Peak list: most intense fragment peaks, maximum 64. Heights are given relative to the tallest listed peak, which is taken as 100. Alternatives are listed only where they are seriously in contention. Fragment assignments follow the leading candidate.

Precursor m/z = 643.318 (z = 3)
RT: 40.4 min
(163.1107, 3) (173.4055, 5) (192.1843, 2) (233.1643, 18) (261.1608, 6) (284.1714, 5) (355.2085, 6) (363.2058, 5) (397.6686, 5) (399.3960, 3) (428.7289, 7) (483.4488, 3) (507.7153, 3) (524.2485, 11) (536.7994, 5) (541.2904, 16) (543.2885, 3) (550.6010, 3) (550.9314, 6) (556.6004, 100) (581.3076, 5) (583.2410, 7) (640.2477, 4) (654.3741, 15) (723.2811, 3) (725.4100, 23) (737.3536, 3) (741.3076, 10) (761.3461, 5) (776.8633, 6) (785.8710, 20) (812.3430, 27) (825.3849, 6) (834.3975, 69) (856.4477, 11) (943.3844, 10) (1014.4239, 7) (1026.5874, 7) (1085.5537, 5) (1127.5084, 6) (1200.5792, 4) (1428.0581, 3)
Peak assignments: y16³⁺ 556.6004; y16²⁺ 834.3975; y6 725.4100; y15²⁺ 785.8710; a2 233.1643; y4 541.2904; y5 654.3741; y7 856.4477; y15³⁺ 524.2485; y7²⁺ 428.7289; b8-H2O 825.3849; b2 261.1608; y3 355.2085; y15-H2O²⁺ 776.8633; y2 284.1714; y10 1085.5537; y6²⁺ 363.2058; y11 1200.5792; y10²⁺ 543.2885; y14²⁺ 737.3536
Best candidate: LFPPDSAN[Deamidated]GTAMALWAHK
Estimated probability: 98%
Formula: C88H130N22O25S
Calculated monoisotopic mass: 1926.9298 Da
Taxon: Ferrimicrobium acidiphilum

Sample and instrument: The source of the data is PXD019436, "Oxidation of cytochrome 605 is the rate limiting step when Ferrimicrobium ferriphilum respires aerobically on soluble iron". The sample material stems from Ferrimicrobium acidiphilum DSM 19497. Proteins were proteolysed with trypsin. These are HCD spectra acquired on Orbitrap Fusion.